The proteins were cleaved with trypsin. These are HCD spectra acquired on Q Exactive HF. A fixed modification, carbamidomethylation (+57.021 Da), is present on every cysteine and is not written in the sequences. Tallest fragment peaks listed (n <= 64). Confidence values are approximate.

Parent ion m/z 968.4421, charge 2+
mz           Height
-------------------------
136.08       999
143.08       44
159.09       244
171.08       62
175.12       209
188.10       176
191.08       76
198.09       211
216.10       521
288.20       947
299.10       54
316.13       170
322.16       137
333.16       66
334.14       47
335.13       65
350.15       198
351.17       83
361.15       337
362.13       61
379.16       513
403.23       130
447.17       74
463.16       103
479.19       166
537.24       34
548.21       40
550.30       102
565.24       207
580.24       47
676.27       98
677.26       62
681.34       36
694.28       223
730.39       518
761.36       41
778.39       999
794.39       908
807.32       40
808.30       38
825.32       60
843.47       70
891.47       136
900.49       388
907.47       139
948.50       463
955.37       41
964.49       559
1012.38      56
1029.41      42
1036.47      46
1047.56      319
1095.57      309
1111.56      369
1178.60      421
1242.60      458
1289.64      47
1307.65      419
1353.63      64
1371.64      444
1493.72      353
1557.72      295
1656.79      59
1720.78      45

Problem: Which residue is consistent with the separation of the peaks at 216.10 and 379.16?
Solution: Observed difference: 163.06. Matching residue: tyrosine (Y). Residue mass: 163.06.

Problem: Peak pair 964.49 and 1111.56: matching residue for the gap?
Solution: The gap equals 147.07 and corresponds to phenylalanine (F), which has a residue mass of 147.07.

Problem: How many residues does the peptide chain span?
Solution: It has 15 residues.

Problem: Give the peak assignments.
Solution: y1 175.12, y2 288.20, y3 403.23, y4 550.30, y6 794.39, y7 907.47, y8 964.49, y9 1111.56, y10 1242.60, y11 1371.64, y12 1557.72, y13 1720.78, b2 216.10, b3 379.16, b4 565.24, b5 694.28, b6 825.32, b8 1029.41, y6-CH4SO 730.39, y7-CH4SO 843.47, y8-CH4SO 900.49, y9-CH4SO 1047.56, y10-CH4SO 1178.60, y11-CH4SO 1307.65, y11-H2O 1353.63, y12-CH4SO 1493.72, y13-CH4SO 1656.79, b2-H2O 198.09, b3-H2O 361.15, b3-NH3 362.13, b4-NH3 548.21, b5-H2O 676.27, b5-NH3 677.26, b6-H2O 807.32, b6-NH3 808.30, b7-NH3 955.37, b8-NH3 1012.38, a2 188.10, a3 351.17, a4 537.24, internal WE 316.13, internal YW-CO 322.16, internal YW 350.15, internal WEM 447.17, internal YWE 479.19, internal TYWE 580.24, Y immonium 136.08, W immonium 159.09

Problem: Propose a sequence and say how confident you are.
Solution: NTYWEMFGLPM[Oxidation]FDLR - 0.98

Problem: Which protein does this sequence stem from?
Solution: Ribulose bisphosphate carboxylase small subunit, plasmid (cbbS, Q59102), residues 45 to 59; it is shared, with other genes numbering 1.

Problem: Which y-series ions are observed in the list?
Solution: y1, y2, y3, y4, y6, y7, y8, y9, y10, y11, y12 and y13.